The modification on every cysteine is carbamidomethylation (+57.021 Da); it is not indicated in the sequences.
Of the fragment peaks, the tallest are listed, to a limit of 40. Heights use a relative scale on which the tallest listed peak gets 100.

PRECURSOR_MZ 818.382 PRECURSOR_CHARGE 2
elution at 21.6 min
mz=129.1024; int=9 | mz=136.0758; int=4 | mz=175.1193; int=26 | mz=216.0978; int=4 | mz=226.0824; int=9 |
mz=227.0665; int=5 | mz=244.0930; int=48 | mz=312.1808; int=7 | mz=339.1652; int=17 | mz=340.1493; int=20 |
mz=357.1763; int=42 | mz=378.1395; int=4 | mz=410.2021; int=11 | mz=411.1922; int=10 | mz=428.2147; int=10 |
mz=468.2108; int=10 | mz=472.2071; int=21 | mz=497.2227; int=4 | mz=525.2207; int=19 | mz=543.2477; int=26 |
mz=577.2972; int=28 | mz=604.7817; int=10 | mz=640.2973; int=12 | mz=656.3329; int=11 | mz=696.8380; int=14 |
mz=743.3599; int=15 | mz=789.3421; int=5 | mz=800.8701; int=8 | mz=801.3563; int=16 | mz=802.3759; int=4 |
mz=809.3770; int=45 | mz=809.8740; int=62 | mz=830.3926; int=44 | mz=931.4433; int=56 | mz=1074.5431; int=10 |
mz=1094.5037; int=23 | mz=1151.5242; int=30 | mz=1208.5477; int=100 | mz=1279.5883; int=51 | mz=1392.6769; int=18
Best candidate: QDLAGGYTSSLACHR (confidence 99%)
Modified residues: only the fixed ones; Formula: C67H106N22O24S; Monoisotopic mass: 1634.7471 Da; Matched intensity: 88%; Cleavages seen: 13 of 14; Protein match: CDK-activating kinase assembly factor MAT1 (MNAT1, P51948); Organism: Homo sapiens; Neutral mass: 1634.749 Da; Stretches of unproven order: Q1-D2
Labelled peaks:
| m/z | ion |
|---|---|
| 1208.5477 | y11 |
| 809.8740 | p-NH3²⁺ |
| 931.4433 | y8 |
| 1279.5883 | y12 |
| 244.0930 | b2 |
| 809.3770 | p-H2O²⁺ |
| 830.3926 | y7 |
| 357.1763 | b3 |
| 1151.5242 | y10 |
| 543.2477 | y4 |
| 175.1193 | y1 |
| 1094.5037 | y9 |
| 472.2071 | y3 |
| 340.1493 | b3-NH3 |
| 1392.6769 | y13 |
| 339.1652 | b3-H2O |
| 743.3599 | y6 |
| 696.8380 | y13²⁺ |
| 640.2973 | y12²⁺ |
| 410.2021 | b4-H2O |
| 656.3329 | y5 |
| 604.7817 | y11²⁺ |
| 411.1922 | b4-NH3 |
| 468.2108 | b5-NH3 |
| 428.2147 | b4 |
| 226.0824 | b2-H2O |
| 312.1808 | y2 |
| 789.3421 | b8-NH3 |
| 227.0665 | b2-NH3 |
| 136.0758 | imm(Y) |
| 216.0978 | a2 |

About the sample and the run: Origin (species): Homo sapiens. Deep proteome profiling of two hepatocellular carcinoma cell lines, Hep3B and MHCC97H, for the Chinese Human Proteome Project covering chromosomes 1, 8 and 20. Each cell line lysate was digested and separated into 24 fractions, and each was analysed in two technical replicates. Recorded for this sample: run type: fraction series; strain: Hep3B; material: cells; health: hepatocellular carcinoma; method: Q Exactive, data-dependent LC-MS/MS; fraction: fraction 2. These are HCD spectra.